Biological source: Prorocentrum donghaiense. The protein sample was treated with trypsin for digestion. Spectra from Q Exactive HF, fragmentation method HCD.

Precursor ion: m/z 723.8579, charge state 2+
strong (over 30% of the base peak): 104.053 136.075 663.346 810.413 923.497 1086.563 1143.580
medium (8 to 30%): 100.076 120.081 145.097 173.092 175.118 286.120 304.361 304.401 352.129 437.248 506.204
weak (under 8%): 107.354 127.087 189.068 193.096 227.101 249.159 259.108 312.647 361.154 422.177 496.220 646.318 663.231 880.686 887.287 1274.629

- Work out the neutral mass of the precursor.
  By the relation M = (m/z − 1.00728) × 2, M is 1445.701 Da.

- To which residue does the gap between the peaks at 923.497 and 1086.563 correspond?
  Taking the difference yields 163.066, in agreement with tyrosine (Y), residue mass 163.063.

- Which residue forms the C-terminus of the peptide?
  Arginine, i.e. R.

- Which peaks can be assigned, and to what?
  * 175.118 = y1
* 437.248 = y3
* 663.346 = y5
* 810.413 = y6
* 923.497 = y7
* 1086.563 = y8
* 1143.580 = y9
* 1274.629 = y10
* 173.092 = b2
* 361.154 = b4
* 646.318 = y5-17
* 286.120 = b3-18
* 506.204 = b5-18
* 145.097 = a2
* 189.068 = internal MG
* 227.101 = internal PE
* 352.129 = internal MGY
* 104.053 = immonium M
* 120.081 = immonium F
* 136.075 = immonium Y

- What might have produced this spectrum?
  - ATMGYIFPEYVR	99%

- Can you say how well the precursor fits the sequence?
  A theoretical m/z of 723.8579 puts the error at -0.1 ppm.

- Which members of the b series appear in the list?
  b2 and b4.